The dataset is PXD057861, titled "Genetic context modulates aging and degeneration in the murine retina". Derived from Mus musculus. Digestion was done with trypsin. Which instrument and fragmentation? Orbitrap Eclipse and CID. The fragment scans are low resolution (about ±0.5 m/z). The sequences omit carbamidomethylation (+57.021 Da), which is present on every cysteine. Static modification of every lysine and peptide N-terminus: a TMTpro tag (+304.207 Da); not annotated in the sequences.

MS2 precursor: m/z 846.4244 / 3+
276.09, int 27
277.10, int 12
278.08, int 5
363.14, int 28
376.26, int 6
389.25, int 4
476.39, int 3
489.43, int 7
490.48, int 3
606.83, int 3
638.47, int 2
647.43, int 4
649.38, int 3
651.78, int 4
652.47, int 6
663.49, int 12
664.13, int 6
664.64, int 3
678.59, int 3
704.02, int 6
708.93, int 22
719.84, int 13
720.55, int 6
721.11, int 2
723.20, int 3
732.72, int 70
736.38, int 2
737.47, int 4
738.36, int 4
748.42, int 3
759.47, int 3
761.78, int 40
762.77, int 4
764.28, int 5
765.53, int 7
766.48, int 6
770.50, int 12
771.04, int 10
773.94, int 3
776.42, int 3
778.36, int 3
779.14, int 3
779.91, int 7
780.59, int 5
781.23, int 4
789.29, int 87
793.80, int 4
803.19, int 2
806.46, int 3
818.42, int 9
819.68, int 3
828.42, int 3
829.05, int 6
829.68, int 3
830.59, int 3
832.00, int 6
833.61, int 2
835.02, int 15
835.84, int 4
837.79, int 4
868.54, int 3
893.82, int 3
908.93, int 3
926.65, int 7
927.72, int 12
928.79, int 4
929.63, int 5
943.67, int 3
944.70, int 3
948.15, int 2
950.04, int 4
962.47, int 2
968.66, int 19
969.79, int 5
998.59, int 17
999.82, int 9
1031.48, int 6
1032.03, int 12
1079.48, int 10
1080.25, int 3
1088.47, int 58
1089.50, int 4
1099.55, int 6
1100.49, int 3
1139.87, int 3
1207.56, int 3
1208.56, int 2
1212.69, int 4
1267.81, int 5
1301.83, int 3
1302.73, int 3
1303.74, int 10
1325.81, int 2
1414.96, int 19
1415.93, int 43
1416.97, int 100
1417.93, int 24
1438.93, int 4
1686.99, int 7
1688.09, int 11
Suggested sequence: LGDNTYPFLLTFPDYLPCS
Match confidence: 90%
PTMs: only the fixed ones
Elemental formula: C113[13C]7H174N22[15N]2O34S
Error: -0.3 ppm
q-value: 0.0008
Fragment assignments: 1088.47 b16++ | 761.78 b11-H2O++ | 363.14 y3 | 968.66 b6 | 998.59 y8 | 835.02 b12-H2O++ | 719.84 b10++ | 770.50 b11++ | 663.49 b9++ | 1032.03 b15++ | 1079.48 b16-H2O++ | 1686.99 b12 | 1099.55 y9 | 969.79 b6 iso1 | 1438.93 b10 | 476.39 y4 | 1100.49 y9 iso1 | 736.38 y6-H2O